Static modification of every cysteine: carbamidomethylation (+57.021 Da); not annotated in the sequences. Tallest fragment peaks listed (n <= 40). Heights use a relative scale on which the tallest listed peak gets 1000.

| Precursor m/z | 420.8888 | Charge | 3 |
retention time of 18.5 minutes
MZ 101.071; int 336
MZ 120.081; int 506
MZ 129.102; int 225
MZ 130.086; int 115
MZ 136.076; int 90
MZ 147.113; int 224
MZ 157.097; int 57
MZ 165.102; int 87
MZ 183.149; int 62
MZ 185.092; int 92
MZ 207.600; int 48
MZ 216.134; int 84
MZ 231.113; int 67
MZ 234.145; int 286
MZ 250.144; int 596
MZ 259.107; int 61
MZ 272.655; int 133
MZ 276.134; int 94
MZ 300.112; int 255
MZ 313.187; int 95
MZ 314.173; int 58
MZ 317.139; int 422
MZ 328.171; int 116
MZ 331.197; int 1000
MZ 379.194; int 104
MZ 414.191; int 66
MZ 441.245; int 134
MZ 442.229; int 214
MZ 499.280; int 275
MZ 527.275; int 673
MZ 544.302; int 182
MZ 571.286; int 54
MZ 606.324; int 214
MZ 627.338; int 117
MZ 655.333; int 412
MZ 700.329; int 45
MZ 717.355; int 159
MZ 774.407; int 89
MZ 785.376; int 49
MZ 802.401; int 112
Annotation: 147.113 y1 +K, 234.145 y2 +S, 331.197 y3 +P, 606.324 y5 +FQ, 317.139 b2 +CR, 414.191 b3 +P, 207.600 b3++, 527.275 b4 +L, 655.333 b5 +Q, 328.171 b5++, 802.401 b6 +F, 129.102 y1-H2O, 130.086 y1-NH3, 216.134 y2-H2O, 313.187 y3-H2O, 314.173 y3-NH3, 157.097 y3-H2O++, 441.245 y4-H2O, 442.229 y4-NH3, 717.355 y6-NH3, 300.112 b2-NH3, 785.376 b6-NH3, 499.280 a4, 627.338 a5, 774.407 a6, 185.092 internal-PS, 276.134 internal-QF, 101.071 imm. Q, 120.081 imm. F
Matches: {"CRPLQFQPSK": 0.99}
Modified residues: only the fixed ones | Theoretical neutral mass: 1259.6445 Da | Bonds covered: 8 of 9 | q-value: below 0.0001 | From protein: Arginyl-tRNA--protein transferase 1 (ATE1, O95260) | Protein positions: 79-88 | Organism: Homo sapiens | Stretches of unproven order: C1-R2

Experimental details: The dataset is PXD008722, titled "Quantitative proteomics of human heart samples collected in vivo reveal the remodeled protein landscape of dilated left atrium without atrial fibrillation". This sample is of Homo sapiens origin. The sample was digested using trypsin. The mass spectrometer used was Q Exactive, with HCD as the fragmentation method.